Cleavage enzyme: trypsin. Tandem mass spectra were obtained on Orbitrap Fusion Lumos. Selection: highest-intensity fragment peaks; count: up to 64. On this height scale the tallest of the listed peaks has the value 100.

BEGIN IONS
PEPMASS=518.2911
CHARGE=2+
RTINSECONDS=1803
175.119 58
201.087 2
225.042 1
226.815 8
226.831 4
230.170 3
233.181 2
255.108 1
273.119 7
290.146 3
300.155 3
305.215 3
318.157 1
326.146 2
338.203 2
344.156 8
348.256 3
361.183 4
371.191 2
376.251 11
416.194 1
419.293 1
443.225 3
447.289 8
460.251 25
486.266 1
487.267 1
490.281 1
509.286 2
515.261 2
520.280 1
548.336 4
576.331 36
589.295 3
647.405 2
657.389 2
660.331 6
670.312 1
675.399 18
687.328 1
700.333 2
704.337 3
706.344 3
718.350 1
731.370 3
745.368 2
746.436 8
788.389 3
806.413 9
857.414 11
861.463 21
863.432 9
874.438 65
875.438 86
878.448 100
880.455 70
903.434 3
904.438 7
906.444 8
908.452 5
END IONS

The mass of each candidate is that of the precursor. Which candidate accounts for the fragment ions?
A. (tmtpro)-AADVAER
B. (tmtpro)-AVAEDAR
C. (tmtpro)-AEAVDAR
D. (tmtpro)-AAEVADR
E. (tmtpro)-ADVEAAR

D, peptide (tmtpro)-AAEVADR. Matched b and y ions by option: 6 for A, 6 for B, 8 for C, 12 for D and 4 for E.

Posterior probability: 99%
Peak annotations:
mz,ion
175.119,y_1
273.119,y_2-NH3
290.146,y_2
300.155,internal AEV
305.215,tag ion
344.156,y_3-NH3
348.256,a_1
361.183,y_3
371.191,internal AEVA
376.251,b_1
419.293,a_2
443.225,y_4-NH3
447.289,b_2
460.251,y_4
509.286,prec-H2O++
548.336,a_3
576.331,b_3
589.295,y_5
647.405,a_4
657.389,b_4-H2O
660.331,y_6
675.399,b_4
746.436,b_5
861.463,b_6